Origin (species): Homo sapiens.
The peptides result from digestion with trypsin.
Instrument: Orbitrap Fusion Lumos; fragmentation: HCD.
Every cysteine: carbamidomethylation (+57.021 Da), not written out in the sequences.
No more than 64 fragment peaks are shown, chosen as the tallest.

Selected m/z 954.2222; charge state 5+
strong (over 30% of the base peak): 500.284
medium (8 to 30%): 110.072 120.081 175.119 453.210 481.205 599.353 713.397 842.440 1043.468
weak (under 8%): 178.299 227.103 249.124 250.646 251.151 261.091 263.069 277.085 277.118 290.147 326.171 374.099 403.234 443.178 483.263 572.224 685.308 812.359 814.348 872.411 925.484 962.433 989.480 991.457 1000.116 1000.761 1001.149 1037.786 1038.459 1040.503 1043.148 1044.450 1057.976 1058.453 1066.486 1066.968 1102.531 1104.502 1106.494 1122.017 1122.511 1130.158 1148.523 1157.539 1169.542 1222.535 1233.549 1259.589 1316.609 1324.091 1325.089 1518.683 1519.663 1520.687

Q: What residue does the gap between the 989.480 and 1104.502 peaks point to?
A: Difference 115.022, in line with aspartate (D) (residue mass 115.027).

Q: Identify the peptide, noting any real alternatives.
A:
1) DDLHPSFPEVSFFHSEENKAPESEELEMEFEDM(+15.99)ENVPLDR: confident

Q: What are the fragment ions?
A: 110.072 [immonium H]; 120.081 [immonium F]; 175.119 [y1]; 227.103 [internal PE]; 249.124 [internal EF-CO]; 250.646 [y4++]; 251.151 [internal LH]; 261.091 [internal EM]; 263.069 [internal DM(+15.99)]; 277.085 [internal M(+15.99)E]; 277.118 [internal EF]; 290.147 [y2]; 326.171 [internal PEV]; 403.234 [y3]; 443.178 [internal PESE]; 453.210 [a4]; 481.205 [b4]; 483.263 [y4-NH3]; 500.284 [y4]; 572.224 [internal PESEE]; 599.353 [y5]; 685.308 [internal PESEEL]; 713.397 [y6]; 812.359 [b7]; 842.440 [y7]; 925.484 [y8-CH4SO]; 962.433 [b25+++]; 989.480 [y8]; 1000.116 [b26+++]; 1038.459 [b9]; 1040.503 [y9-CH4SO]; 1043.148 [b27+++]; 1057.976 [b18++]; 1104.502 [y9]; 1122.017 [b19++]; 1122.511 [b19++ iso1]; 1148.523 [b20-H2O++]; 1157.539 [b20++]; 1169.542 [y10-CH4SO]; 1233.549 [y10]; 1316.609 [y11-CH4SO]; 1518.683 [b13]

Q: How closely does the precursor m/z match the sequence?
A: The theoretical m/z is 954.2190, which gives an error of +3.3 ppm.